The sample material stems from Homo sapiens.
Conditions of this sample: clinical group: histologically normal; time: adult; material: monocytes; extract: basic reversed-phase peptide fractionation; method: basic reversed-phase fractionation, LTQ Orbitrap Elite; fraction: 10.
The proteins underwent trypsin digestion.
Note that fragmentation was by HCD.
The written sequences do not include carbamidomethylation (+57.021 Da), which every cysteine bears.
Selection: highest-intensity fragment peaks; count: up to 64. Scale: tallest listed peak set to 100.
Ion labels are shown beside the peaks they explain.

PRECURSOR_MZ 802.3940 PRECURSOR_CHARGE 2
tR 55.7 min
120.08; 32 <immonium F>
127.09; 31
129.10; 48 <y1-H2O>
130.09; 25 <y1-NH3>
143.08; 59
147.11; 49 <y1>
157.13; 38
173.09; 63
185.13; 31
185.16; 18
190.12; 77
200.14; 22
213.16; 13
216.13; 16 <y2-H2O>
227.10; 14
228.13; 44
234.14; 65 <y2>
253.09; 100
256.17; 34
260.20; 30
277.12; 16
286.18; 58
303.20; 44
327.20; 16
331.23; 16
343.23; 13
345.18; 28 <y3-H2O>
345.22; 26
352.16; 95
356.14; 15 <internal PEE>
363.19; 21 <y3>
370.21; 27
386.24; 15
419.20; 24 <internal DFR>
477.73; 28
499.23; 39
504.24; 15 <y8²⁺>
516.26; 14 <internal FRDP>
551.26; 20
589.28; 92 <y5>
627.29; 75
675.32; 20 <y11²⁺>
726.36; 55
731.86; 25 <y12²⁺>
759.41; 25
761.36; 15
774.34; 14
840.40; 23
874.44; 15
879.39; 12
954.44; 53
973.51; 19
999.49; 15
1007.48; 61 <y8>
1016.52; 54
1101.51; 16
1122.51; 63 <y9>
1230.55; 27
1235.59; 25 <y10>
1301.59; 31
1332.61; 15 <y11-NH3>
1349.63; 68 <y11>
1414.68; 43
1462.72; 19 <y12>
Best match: (+42.01)-VINIDFRDPEESK (good)
Modified residues: acetylation on the N-terminus
Theoretical neutral mass: 1602.7890 Da
Mass error: -9.7 ppm
Share of listed intensity explained: 33%
Bond coverage: 9 of 12
Taxon: Homo sapiens